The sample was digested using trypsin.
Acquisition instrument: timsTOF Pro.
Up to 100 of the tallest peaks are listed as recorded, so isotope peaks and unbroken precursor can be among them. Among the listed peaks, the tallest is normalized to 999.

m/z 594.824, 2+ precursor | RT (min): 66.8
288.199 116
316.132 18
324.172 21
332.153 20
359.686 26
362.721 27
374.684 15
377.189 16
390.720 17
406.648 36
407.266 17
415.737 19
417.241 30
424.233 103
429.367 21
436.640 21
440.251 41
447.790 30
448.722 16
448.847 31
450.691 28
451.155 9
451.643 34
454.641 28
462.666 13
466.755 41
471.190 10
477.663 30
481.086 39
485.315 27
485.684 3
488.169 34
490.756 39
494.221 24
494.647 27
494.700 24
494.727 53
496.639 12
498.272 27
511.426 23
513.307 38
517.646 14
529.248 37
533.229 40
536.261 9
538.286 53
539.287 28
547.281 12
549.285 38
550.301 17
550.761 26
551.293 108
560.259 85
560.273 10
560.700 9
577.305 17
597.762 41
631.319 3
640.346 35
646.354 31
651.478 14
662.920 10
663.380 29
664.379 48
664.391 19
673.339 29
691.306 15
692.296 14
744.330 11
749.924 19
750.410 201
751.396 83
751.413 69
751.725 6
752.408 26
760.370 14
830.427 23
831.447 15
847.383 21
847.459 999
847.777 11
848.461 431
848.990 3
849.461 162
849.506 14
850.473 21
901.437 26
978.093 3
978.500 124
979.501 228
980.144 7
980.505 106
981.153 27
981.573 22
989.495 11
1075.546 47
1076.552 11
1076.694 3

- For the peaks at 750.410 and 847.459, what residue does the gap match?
  The spacing comes out at 97.049. That corresponds to proline (P), residue mass 97.053.

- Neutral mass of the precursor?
  The calculation (m/z − 1.00728) × 2 returns 1187.633 Da.

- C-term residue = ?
  Arginine, written R.

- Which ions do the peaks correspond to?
  y2 288.199, y4 550.301, y5 663.380, y6 750.410, y7 847.459, y7^2 424.233, y8 978.500, y9 1075.546, y9^2 538.286, b8 901.437, y5-NH3 646.354, y7-NH3 830.427, b3-H2O 324.172, internal MPS 316.132, y6 M+1 751.413, y7 M+1 848.461, y7 M+2 849.461, y9 M+1 1076.552

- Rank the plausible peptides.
  * LPMPSLFDIR, 99%